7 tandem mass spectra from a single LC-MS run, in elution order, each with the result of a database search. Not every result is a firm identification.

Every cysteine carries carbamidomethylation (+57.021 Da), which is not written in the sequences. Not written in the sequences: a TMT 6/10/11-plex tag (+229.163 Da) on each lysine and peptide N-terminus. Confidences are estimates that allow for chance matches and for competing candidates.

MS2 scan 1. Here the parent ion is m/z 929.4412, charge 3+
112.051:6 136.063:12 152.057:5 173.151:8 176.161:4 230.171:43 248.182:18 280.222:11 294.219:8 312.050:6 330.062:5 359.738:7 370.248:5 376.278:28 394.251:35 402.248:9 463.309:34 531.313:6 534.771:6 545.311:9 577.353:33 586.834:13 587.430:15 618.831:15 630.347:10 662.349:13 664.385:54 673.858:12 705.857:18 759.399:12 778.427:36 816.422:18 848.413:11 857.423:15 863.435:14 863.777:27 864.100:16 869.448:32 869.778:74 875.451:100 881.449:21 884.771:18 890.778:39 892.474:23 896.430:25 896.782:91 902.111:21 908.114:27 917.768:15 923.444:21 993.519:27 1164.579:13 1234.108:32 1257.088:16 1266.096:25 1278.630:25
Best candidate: KMS(+79.97)GGSTM(+15.99)SSGGGNTNNSNSK
Probability: 65%
Lower-ranked matches: KMSGGS(+79.97)TM(+15.99)SSGGGNTNNSNSK (20%); KMSGGST(+79.97)M(+15.99)SSGGGNTNNSNSK (10%)
The fragments leave the site open.
Protein match: LIM domain-binding protein 1 (LDB1, Q86U70)
Protein positions: 300-320
Observed mass: 2785.302 Da
Peaks accounted for for the leading candidate: [(230.17, "cleaved tag"), (294.22, "b1^2"), (359.74, "b2^2"), (376.28, "y1"), (394.25, "b3-H3PO4^2"), (463.31, "y2"), (534.77, "b6-H2O^2"), (545.31, "b7-H3PO4^2"), (577.35, "y3"), (587.43, "b1"), (618.83, "b8-H3PO4^2"), (662.35, "b9-H3PO4^2"), (664.39, "y4"), (705.86, "b10-H3PO4^2"), (778.43, "y5"), (848.41, "b14-H3PO4^2"), (875.45, "y6-NH3"), (892.47, "y6"), (896.78, "prec-H3PO4^3"), (908.11, "prec-CH4SO^3"), (923.44, "prec-H2O^3"), (993.52, "y7"), (1164.58, "y9"), (1278.63, "y11")]

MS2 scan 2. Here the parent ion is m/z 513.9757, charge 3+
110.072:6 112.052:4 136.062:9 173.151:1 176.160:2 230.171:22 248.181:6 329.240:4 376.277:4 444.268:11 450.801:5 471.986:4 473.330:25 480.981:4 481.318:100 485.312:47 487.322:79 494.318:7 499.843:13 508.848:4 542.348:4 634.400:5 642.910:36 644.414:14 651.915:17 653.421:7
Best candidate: VDVKS(+79.97)PK
Probability: 90%
PTMs: phosphorylation on S5
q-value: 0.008
Protein match: Neuroblast differentiation-associated protein AHNAK (AHNAK, Q09666)
Protein positions: 5073-5079
Observed mass: 1538.905 Da
Peaks accounted for: [(230.17, "cleaved tag"), (329.24, "b1"), (376.28, "y1"), (444.27, "b2"), (450.80, "b4^2"), (473.33, "y2"), (481.32, "prec-H3PO4^3"), (485.31, "b5-H3PO4^2"), (499.84, "y5-H3PO4^2"), (542.35, "y3-H3PO4")]

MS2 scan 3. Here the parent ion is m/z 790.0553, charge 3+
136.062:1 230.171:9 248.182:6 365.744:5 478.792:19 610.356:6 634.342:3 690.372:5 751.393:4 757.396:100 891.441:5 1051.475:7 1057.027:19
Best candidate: FQEQECPPS(+79.97)PEPTRK
Probability: 90%
PTMs: phosphorylation on S9
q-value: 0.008
Protein match: Ras-related protein R-Ras2 (RRAS2, P62070)
Protein positions: 178-192
Observed mass: 2367.144 Da
Peaks accounted for: [(230.17, "cleaved tag"), (365.74, "y4^2"), (478.79, "y6^2"), (610.36, "y9-H3PO4^2"), (634.34, "b3"), (690.37, "y10-H3PO4^2"), (757.40, "prec-H3PO4^3"), (891.44, "b5"), (1051.48, "b6")]

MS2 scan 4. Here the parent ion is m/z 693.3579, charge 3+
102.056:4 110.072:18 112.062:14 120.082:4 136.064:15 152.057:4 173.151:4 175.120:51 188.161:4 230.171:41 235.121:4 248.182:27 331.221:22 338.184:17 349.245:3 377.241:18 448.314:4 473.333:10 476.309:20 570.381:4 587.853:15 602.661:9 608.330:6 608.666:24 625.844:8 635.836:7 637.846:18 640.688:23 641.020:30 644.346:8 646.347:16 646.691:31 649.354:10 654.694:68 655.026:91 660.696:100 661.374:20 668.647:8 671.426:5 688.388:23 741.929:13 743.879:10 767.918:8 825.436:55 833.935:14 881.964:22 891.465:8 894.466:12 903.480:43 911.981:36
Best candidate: FVPDKEFSGS(+79.97)DRR
Probability: 60%
Lower-ranked matches: FVPDKEFS(+79.97)GSDRR (20%)
The fragments leave the site open.
Observed mass: 2077.052 Da
Peaks accounted for for the leading candidate: [(102.06, "immonium E"), (120.08, "immonium F"), (175.12, "y1"), (230.17, "cleaved tag"), (331.22, "y2"), (349.25, "a1"), (377.24, "b1"), (448.31, "a2"), (476.31, "b2"), (587.85, "b6^2"), (660.70, "prec-H3PO4^3"), (688.39, "b4"), (767.92, "b10-H3PO4^2"), (825.44, "b11-H3PO4^2"), (903.48, "b12-H3PO4^2")]

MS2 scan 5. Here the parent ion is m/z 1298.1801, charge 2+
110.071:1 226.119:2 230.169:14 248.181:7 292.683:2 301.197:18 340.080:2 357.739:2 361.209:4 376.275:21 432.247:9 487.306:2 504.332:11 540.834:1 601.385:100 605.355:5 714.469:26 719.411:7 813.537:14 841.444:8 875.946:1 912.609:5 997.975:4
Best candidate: none found
Observed mass: 2594.346 Da

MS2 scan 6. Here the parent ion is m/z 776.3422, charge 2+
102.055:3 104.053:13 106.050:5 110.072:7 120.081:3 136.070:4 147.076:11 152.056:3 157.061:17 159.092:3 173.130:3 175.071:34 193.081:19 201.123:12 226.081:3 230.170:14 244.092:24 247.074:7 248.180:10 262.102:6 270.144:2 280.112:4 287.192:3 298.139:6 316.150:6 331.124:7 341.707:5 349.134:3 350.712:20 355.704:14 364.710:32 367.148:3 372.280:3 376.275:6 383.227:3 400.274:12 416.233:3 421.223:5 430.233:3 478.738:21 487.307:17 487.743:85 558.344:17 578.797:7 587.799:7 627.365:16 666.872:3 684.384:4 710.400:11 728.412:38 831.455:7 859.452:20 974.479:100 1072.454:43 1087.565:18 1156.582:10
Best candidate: GLSAS(+79.97)TMDLSSSS
Probability: 90%
Lower-ranked matches: GLSAST(+79.97)MDLSSSS (10%)
The fragments leave the site open.
PTMs: phosphorylation on S5
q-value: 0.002
Protein match: Kinesin light chain 4 (KLC4, Q9NSK0)
Protein positions: 607-619
Observed mass: 1550.670 Da
Peaks accounted for for the leading candidate: [(104.05, "immonium M"), (106.05, "y1"), (175.07, "y2-H2O"), (193.08, "y2"), (201.12, "internal-LS"), (230.17, "cleaved tag"), (247.07, "internal-MD"), (262.10, "y3-H2O"), (280.11, "y3"), (287.19, "b1"), (298.14, "internal-DLS-H2O"), (316.15, "internal-DLS"), (349.13, "y4-H2O"), (367.15, "y4"), (372.28, "a2"), (400.27, "b2"), (487.31, "b3"), (558.34, "b4"), (627.37, "b5-H3PO4"), (728.41, "b6-H3PO4"), (859.45, "b7-H3PO4"), (974.48, "b8-H3PO4"), (1072.45, "b8"), (1087.57, "b9-H3PO4")]

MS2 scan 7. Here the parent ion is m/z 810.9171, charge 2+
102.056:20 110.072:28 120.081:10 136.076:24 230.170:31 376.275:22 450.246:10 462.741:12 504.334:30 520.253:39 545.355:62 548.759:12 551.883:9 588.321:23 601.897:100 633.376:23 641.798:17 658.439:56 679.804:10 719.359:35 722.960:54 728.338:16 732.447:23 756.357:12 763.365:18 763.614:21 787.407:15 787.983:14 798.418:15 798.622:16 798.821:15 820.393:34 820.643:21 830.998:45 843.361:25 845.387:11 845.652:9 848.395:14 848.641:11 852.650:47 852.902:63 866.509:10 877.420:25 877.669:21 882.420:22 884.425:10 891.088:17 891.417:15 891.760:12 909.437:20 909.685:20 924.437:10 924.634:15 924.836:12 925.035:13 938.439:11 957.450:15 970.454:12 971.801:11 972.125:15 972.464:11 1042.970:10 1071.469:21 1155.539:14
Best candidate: no reliable match
Observed mass: 1619.820 Da

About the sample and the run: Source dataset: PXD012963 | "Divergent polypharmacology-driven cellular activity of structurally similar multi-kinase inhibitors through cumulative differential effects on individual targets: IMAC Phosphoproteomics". Sampled organism(s): Homo sapiens. The sample: strain: NCI-H1155; material: cells; health: lung cancer cell line; dose: 1 µM; time: 3 h; extract: IMAC phosphopeptide enrichment; tmt channels: DMSO vehicle, foretinib, cabozantinib (duplicates each). Peptides were generated by digestion with trypsin. The spectra were recorded on Q Exactive.